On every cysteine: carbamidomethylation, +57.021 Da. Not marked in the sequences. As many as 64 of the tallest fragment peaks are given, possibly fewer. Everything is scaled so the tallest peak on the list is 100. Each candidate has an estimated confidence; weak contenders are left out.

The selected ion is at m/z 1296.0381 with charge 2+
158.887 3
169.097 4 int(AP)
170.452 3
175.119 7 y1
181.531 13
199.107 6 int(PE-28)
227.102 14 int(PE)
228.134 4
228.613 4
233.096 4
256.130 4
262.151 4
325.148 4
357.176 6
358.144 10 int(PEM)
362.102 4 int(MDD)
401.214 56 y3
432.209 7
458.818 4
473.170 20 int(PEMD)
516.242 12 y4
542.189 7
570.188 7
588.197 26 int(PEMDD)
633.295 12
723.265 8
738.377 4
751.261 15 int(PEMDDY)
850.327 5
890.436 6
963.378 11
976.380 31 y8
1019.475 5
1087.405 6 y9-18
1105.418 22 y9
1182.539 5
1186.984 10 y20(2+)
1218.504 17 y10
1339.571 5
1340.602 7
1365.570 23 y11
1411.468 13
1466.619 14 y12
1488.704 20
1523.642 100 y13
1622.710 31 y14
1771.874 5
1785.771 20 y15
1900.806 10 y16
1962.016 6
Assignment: FAPEMDDYVGTFLEGCQDDPER - very high, 99%
Mods: only the fixed ones | Monoisotopic mass: 2590.0628 Da | Explained intensity: 71% | Backbone bonds with an ion: 13 of 21 | Source protein: Myb-binding protein 1A (MYBBP1A, Q9BQG0) | Position in protein: 348-369 | Precursor neutral mass: 2590.062 Da

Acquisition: Species of origin: Homo sapiens. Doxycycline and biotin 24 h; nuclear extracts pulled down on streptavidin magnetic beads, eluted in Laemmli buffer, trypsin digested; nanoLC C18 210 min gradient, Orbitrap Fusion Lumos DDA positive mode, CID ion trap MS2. The sample: strain: JVM2; material: nuclear protein extract; genotype: BioID2-SOX11 fusion; treatment: doxycycline 0.1 ug/mL and biotin 50 uM; time: 24 h; extract: streptavidin pull-down of biotinylated proteins. Digestion enzyme: trypsin. Data were collected with HCD fragmentation on Orbitrap Fusion Lumos.